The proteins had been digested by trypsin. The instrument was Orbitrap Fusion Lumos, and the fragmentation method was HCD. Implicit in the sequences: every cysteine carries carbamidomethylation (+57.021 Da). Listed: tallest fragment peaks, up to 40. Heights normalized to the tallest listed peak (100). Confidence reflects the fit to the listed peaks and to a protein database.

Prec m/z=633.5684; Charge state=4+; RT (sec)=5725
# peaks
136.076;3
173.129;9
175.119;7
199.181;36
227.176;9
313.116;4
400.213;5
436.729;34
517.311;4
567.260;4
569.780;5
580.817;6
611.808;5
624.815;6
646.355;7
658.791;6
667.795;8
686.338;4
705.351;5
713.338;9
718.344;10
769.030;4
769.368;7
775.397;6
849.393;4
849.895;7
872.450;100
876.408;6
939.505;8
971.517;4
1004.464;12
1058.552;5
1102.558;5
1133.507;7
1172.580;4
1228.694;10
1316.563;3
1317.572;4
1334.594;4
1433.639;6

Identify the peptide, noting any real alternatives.
#1 LIGWRPTDYQENSVPEEVKDR (confidence 0.99)

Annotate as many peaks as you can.
y1 = 175.119, y4 = 517.311, y5 = 646.355, y6 = 775.397, y7 = 872.450, y7²⁺ = 436.729, y8 = 971.517, y9 = 1058.552, y10 = 1172.580, y19³⁺ = 769.030, b2 = 227.176, b8 = 939.505, b9 = 1102.558, a2 = 199.181, immonium Y = 136.076, y19³⁺+i = 769.368

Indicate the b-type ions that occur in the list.
b2, b8 and b9.

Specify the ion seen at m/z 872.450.
m/z 872.450 represents y7, namely the last 7 residues (PEEVKDR), charge 1+.

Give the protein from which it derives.
Sodium/potassium-transporting ATPase subunit beta-1 (nkb-1, Q93235), residues 198 to 218.